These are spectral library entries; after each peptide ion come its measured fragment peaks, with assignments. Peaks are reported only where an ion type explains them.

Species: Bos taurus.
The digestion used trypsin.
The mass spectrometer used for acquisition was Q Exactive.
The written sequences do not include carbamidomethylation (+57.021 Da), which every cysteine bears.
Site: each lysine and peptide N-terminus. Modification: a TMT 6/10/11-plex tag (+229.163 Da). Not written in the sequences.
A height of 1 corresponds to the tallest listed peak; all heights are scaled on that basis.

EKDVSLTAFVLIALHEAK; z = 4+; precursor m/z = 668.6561
<peaks>
110.0716=0.86 "imm. H"
120.0810=0.44 "imm. F"
199.1804=0.04 "int LI-CO"
223.1559=0.03 "int LH-CO"
227.1752=0.05 "int LI"
230.1701=0.25 "whole tag"
239.1137=0.06 "int HE-CO"
249.0978=0.03 "int HE-H2O"
251.1498=0.06 "int LH"
267.1082=0.12 "int HE"
322.1874=0.04 "int ALH"
357.2107=0.45 "y4(2+)"
376.2754=0.23 "y1"
380.1925=0.03 "int LHE"
413.7530=0.07 "y5(2+)"
416.2522=0.30 "b3(2+)"
447.3125=0.58 "y2"
449.2709=0.04 "y6(2+)"
465.7857=0.05 "b4(2+)"
505.8157=0.03 "y7(2+)"
509.3028=0.12 "b5(2+)"
558.3480=0.06 "y3-H2O"
565.8446=0.13 "b6(2+)"
576.3553=0.62 "y3"
607.3622=0.14 "b7-H2O(2+)"
616.3688=0.29 "b7(2+)"
642.8817=0.19 "b8-H2O(2+)"
651.8868=0.94 "b8(2+)"
713.4139=0.44 "y4"
725.4208=1.00 "b9(2+)"
742.4380=0.03 "b16(3+)"
742.7698=0.05 "b16(3+) iso1"
774.9550=0.82 "b10(2+)"
826.4970=0.13 "y5"
831.4965=0.44 "b3"
888.0392=0.06 "b12(2+)"
897.5344=0.16 "y6"
923.5581=0.07 "b13(2+)"
1010.6185=0.05 "y7"
</peaks>
Estimated probability: 0.99

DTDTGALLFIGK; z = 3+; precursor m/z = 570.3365
<peaks>
120.0811=1.00 "imm. F"
230.1703=0.22 "whole tag"
376.2760=0.17 "y1"
433.2973=0.40 "y2"
546.3820=0.16 "y3"
561.2704=0.04 "b3"
693.4547=0.11 "y4"
719.3406=0.13 "b5"
762.3837=0.07 "a6"
790.3785=0.34 "b6"
875.4705=0.03 "a7"
903.4616=0.22 "b7"
1016.5472=0.06 "b8"
</peaks>
Estimated probability: 0.99